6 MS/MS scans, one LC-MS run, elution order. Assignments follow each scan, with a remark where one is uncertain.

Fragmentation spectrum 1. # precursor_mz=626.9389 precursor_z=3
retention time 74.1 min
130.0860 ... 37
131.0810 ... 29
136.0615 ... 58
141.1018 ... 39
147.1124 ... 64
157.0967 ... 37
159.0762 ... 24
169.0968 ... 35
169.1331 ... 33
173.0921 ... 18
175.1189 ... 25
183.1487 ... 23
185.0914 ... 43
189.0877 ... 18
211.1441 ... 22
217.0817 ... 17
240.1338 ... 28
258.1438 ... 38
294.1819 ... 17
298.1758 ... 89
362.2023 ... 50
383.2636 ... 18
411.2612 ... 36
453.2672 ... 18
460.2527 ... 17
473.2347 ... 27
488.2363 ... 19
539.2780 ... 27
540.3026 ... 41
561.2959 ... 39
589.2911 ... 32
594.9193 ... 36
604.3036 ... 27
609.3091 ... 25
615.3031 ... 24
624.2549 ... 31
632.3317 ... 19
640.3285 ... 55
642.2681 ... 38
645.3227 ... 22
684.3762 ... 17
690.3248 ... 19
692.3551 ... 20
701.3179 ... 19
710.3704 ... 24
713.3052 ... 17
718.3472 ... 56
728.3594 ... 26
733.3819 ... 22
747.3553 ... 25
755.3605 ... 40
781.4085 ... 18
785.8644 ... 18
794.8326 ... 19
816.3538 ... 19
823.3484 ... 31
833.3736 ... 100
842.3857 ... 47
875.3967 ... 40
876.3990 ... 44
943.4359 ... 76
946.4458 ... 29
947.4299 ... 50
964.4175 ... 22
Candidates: {"SAES(+79.97)PTSPVTSDTGSTFK": 0.50, "SAESPTS(+79.97)PVTSDTGSTFK": 0.35, "SAESPT(+79.97)SPVTSDTGSTFK": 0.10}
Localization is not certain.
Matched peaks, assuming the first: 943.4359 y9; 147.1124 y1; 640.3285 y6; 842.3857 y8; 755.3605 y7; 642.2681 b7-H3PO4; 130.0860 y1-NH3; 131.0810 a2; 539.2780 y5; 747.3553 y15-H3PO4(2+); 159.0762 b2; 294.1819 y2
Likely interfering peptide: SPLIESTANMDNNQSQK (3+), giving 185.0914 b2; 298.1758 b3; 362.2023 y3; 411.2612 b4; 540.3026 b5; 604.3036 y5; 718.3472 y6; 833.3736 y7; 964.4175 y8

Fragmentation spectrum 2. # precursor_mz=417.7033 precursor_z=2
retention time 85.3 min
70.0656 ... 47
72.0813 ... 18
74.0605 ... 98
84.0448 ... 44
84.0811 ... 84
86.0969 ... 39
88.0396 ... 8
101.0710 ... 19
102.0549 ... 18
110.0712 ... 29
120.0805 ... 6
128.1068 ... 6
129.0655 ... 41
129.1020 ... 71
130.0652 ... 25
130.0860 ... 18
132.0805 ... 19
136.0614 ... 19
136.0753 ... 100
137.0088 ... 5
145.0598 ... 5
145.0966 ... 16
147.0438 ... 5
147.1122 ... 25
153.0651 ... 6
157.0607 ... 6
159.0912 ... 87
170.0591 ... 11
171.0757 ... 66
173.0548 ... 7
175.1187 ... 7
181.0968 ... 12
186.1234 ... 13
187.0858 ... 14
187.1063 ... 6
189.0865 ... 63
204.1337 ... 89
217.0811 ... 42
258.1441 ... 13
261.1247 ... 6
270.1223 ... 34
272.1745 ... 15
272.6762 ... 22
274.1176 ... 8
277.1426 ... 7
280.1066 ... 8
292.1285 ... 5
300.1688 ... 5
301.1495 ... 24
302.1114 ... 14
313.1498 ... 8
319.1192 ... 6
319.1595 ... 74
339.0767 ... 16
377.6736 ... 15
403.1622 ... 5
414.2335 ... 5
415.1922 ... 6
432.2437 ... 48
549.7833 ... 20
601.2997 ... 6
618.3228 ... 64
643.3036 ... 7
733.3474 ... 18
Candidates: {"TDWLDGK": 0.99}
Mods: none
Matched peaks: 74.0605 a1; 204.1337 y2; 159.0912 immonium W; 84.0811 immonium K-NH3; 319.1595 y3; 129.1020 y1-H2O; 618.3228 y5; 189.0865 a2; 432.2437 y4; 217.0811 b2; 86.0969 immonium L/I; 147.1122 y1; 301.1495 y3-H2O; 130.0860 y1-NH3; 733.3474 y6; 272.1745 internal-WL-CO; 302.1114 internal-DW; 186.1234 y2-H2O; 88.0396 immonium D; 274.1176 internal-DW-CO; 173.0548 internal-DG; 187.1063 y2-NH3; 601.2997 y5-NH3; 403.1622 b3; 145.0598 internal-DG-CO; 414.2335 y4-H2O; 300.1688 internal-WL

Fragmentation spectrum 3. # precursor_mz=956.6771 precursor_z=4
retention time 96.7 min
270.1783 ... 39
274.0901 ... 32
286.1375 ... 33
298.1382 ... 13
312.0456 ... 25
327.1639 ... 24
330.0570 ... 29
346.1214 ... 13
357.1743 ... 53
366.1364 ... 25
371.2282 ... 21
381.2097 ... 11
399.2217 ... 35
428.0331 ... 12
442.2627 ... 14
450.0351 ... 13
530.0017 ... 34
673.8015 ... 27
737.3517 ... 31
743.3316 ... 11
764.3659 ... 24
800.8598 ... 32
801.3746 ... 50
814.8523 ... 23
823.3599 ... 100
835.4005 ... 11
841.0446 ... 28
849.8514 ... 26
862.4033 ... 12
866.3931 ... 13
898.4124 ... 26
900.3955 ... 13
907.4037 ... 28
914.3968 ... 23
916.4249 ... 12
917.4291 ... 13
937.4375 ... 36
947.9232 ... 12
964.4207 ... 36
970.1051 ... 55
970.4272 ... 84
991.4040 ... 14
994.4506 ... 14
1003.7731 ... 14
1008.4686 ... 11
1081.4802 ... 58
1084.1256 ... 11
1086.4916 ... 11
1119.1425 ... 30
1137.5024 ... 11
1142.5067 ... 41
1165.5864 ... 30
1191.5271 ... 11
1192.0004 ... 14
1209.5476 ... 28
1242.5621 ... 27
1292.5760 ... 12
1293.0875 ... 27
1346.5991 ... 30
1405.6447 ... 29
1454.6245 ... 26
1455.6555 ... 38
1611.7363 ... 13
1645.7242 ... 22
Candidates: {"IGVEASEETPQTSLSSARPGT(+79.97)PSDHQSQEASQFER": 0.30, "IGVEASEETPQTSLSS(+79.97)ARPGTPSDHQSQEASQFER": 0.30, "IGVEASEETPQTSLS(+79.97)SARPGTPSDHQSQEASQFER": 0.25}
Localization is not certain.
Matched peaks, assuming the first: 823.3599 y14(2+); 1081.4802 y9; 970.1051 y26(3+); 357.1743 internal-GVEA; 1142.5067 y31(3+); 270.1783 b3; 399.2217 b4; 286.1375 internal-GVE; 737.3517 y6; 1346.5991 y11; 1405.6447 y26-H3PO4(2+); 1209.5476 y10; 673.8015 y11(2+); 1293.0875 y24-H3PO4(2+); 1242.5621 b12; 1454.6245 y26(2+); 898.4124 b9-H2O; 327.1639 internal-TPQ; 814.8523 y14-NH3(2+); 1645.7242 y14; 371.2282 a4; 994.4506 y8; 1003.7731 y27(3+); 917.4291 b9+i; 346.1214 internal-SEE; 866.3931 y7; 916.4249 b9; 381.2097 b4-H2O; 1191.5271 y10-H2O

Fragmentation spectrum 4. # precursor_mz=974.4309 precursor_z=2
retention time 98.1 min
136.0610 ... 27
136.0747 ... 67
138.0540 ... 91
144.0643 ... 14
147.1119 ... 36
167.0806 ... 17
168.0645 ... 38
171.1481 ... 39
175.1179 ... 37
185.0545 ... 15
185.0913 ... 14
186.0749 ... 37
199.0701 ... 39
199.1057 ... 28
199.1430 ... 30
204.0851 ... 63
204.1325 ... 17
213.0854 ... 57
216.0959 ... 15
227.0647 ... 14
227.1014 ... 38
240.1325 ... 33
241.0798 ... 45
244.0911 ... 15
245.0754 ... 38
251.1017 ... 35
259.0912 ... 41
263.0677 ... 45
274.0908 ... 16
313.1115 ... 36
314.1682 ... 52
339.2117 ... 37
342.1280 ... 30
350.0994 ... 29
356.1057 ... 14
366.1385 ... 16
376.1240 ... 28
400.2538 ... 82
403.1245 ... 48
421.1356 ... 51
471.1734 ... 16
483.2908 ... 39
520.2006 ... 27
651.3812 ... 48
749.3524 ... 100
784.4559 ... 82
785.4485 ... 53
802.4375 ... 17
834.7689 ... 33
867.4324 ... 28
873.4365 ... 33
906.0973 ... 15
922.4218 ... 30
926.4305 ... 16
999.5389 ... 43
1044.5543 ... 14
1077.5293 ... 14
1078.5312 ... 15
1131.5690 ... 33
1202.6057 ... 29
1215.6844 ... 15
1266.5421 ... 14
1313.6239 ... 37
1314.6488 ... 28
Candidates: {"M(+15.99)DSAVQAS(+79.97)LSLPAT(+79.97)PVGK": 0.50, "M(+15.99)DSAVQASLS(+79.97)LPAT(+79.97)PVGK": 0.50}
Localization is not certain.
Matched peaks, assuming the first: 749.3524 y7; 400.2538 y4; 421.1356 b4; 651.3812 y7-H3PO4; 403.1245 b4-H2O; 263.0677 b2; 199.0701 b2-CH4SO; 483.2908 y5-H3PO4; 147.1119 y1; 1131.5690 y11-H3PO4; 1202.6057 y12-H3PO4; 350.0994 b3; 520.2006 b5; 204.1325 y2

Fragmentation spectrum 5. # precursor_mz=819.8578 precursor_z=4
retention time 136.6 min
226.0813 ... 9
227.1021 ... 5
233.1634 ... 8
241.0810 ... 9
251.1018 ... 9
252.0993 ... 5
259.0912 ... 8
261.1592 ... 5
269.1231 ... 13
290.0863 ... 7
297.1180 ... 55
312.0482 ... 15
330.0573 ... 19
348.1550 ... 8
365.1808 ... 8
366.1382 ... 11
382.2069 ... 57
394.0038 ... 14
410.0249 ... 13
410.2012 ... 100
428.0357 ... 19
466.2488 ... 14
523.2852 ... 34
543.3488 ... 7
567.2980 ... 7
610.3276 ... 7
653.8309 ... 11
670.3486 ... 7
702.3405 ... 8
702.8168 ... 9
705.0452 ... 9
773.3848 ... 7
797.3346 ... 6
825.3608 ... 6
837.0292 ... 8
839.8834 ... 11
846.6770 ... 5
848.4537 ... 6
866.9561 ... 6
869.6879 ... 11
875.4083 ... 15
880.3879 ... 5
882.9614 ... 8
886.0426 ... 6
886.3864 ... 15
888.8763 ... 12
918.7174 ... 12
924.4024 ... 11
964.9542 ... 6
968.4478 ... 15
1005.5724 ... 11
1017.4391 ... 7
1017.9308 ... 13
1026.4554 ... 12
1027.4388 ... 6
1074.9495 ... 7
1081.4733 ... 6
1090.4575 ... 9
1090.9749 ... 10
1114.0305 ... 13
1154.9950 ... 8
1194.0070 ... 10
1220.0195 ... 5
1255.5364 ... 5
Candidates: {"(-17.03)-QNALLFAEEEDGEAGAEDKRS(+79.97)QEETPGHR": 0.65, "(-17.03)-QNALLFAEEEDGEAGAEDKRSQEET(+79.97)PGHR": 0.20}
Localization is not certain.
Protein's organism: Macaca mulatta
Matched peaks, assuming the first: 410.2012 b4; 382.2069 a4; 297.1180 b3; 523.2852 b5; 968.4478 y18-H3PO4(2+); 875.4083 y16-H3PO4(2+); 466.2488 y4; 269.1231 a3; 918.7174 y24(3+); 888.8763 y15(2+); 653.8309 y11-H3PO4(2+); 869.6879 y23(3+); 924.4024 y16(2+); 839.8834 y15-H3PO4(2+); 241.0810 internal-EE-H2O; 702.8168 y11(2+); 226.0813 b2; 1154.9950 y21-H3PO4(2+); 259.0912 internal-EE; 233.1634 internal-LF-CO; 348.1550 internal-FAE; 1074.9495 y19(2+); 1017.4391 y18(2+); 670.3486 b6; 567.2980 y5; 261.1592 internal-LF

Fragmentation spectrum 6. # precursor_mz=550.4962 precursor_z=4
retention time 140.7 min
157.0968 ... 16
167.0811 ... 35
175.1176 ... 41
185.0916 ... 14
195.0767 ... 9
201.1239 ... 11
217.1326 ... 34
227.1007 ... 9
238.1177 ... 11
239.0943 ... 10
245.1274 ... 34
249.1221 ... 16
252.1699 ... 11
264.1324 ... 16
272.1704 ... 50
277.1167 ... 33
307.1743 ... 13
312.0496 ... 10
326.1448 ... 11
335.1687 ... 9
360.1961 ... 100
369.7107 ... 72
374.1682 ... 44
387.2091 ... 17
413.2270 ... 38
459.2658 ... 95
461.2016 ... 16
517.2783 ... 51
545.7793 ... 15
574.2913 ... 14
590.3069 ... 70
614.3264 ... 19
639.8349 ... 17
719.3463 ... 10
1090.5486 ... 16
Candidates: {"SPFEIIS(+79.97)PPAS(+79.97)PPEMVGQR": 0.90}
Mods: phosphorylation on S7 and phosphorylation on S11
Matched peaks: 360.1961 y3; 459.2658 y4; 590.3069 y5; 374.1682 internal-PFE; 175.1176 y1; 167.0811 b2-H2O; 217.1326 internal-PF-CO; 245.1274 internal-PF; 277.1167 internal-FE; 249.1221 internal-FE-CO; 461.2016 b4; 157.0968 a2; 185.0916 b2; 574.2913 b5; 719.3463 y6; 227.1007 internal-PE

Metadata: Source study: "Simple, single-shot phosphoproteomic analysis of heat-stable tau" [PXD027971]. Species listed for the study: Macaca mulatta and Rattus norvegicus. Sample details: material: dorsolateral prefrontal cortex; time: 15.5 years of age; age group: young; extract: heat-stable fraction, TiO2 phosphopeptide enrichment. For digestion, trypsin was used. Instrument used: Q Exactive.